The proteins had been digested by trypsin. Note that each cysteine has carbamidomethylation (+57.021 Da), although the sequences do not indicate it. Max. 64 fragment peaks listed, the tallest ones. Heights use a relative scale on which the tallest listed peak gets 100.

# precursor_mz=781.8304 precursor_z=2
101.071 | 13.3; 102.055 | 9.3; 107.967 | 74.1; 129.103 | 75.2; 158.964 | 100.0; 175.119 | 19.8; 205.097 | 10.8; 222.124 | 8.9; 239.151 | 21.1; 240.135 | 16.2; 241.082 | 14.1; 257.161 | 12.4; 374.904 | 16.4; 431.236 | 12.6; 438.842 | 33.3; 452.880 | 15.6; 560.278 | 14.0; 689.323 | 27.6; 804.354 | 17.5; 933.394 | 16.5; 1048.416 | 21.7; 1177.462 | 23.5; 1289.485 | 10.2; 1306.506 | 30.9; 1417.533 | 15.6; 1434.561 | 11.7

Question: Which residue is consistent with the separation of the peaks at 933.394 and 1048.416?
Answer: The residue matching the gap of 115.022 is aspartate (D), residue mass 115.027.

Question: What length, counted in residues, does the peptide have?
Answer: 12 residues long.

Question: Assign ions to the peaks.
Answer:
y1	175.119
y3	431.236
y4	560.278
y5	689.323
y6	804.354
y7	933.394
y8	1048.416
y9	1177.462
y10	1306.506
y11	1434.561
b2	257.161
y10-NH3	1289.485
y11-NH3	1417.533
b2-H2O	239.151
b2-NH3	240.135
Q immonium	101.071
E immonium	102.055

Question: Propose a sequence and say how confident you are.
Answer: KQEEDEDEEQQR
Match confidence: very strong

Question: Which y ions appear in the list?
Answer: y1, y3, y4, y5, y6, y7, y8, y9, y10 and y11.

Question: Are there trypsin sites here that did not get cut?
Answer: missed=1; after K1.